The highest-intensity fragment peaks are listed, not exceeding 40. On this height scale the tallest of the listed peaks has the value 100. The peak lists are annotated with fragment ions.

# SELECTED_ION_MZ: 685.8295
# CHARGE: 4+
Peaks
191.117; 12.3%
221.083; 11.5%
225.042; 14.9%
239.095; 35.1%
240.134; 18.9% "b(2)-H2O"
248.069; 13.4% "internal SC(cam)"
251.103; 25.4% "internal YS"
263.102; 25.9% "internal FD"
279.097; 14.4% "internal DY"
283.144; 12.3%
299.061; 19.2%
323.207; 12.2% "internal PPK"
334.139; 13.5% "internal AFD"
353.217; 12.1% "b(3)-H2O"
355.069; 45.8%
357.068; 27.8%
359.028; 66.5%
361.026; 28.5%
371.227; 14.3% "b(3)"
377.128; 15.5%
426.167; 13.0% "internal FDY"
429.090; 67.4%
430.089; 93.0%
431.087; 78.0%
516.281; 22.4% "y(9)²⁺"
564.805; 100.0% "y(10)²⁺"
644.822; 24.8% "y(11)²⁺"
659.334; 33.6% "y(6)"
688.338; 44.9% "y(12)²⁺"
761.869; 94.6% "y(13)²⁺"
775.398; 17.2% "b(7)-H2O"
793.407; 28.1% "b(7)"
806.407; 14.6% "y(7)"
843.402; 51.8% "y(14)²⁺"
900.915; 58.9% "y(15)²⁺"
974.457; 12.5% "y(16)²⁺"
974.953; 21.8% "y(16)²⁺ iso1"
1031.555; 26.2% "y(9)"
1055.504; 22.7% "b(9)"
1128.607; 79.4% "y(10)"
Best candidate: EKIYSTAFDYFSC(cam)PPKFPTQGEK (very high)
Chemical formula: C127H182N28O38S; Precursor mass error: -0.1 ppm; Explained intensity: 61%; Order taken from the database: E1-I3, Y4-A7, P15-K16, P18-K23

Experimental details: Sample: Homo sapiens. Note that the instrument was Q Exactive.